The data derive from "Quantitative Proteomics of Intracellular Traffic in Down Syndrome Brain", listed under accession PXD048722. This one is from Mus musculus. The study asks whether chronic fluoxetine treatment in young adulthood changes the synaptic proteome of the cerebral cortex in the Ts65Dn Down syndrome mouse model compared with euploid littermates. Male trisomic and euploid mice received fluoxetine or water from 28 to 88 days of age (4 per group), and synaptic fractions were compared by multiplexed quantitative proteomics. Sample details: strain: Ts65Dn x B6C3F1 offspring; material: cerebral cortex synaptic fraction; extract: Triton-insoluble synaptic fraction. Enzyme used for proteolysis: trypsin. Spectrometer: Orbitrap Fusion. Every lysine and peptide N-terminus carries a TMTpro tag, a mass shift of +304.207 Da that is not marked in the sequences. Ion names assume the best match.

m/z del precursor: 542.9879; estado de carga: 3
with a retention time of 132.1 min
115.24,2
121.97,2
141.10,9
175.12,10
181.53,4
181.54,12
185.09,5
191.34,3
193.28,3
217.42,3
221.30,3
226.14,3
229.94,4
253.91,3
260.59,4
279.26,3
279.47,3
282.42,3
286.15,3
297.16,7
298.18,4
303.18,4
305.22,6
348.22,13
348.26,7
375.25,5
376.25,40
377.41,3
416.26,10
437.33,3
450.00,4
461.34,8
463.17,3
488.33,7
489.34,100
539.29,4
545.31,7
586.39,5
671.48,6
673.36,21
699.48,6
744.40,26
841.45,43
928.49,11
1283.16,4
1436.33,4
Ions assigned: 175.12 [y1] | 303.18 [y2] | 416.26 [y3] | 545.31 [y4] | 673.36 [y5] | 744.40 [y6] | 841.45 [y7] | 928.49 [y8] | 376.25 [b1] | 489.34 [b2] | 586.39 [b3] | 699.48 [b4] | 286.15 [y2-NH3] | 348.26 [a1] | 461.34 [a2] | 671.48 [a4] | 185.09 [int. SP] | 297.16 [int. PAQ] | 298.18 [int. PLS] | 539.29 [int. PAQEL] | 305.22 [intact tag]
Match: ALPLSPAQELQR (99%)
Chemical formula: C66[13C]7H124N18[15N]2O21
Calculated mass: 1625.9425 Da
Error: -0.4 ppm
Intensity explained: 75%
Protein match: Ras and Rab interactor 1 (Rin1, Q921Q7)
Location: 586-597
Species: Mus musculus
Residues whose order the peaks leave open: none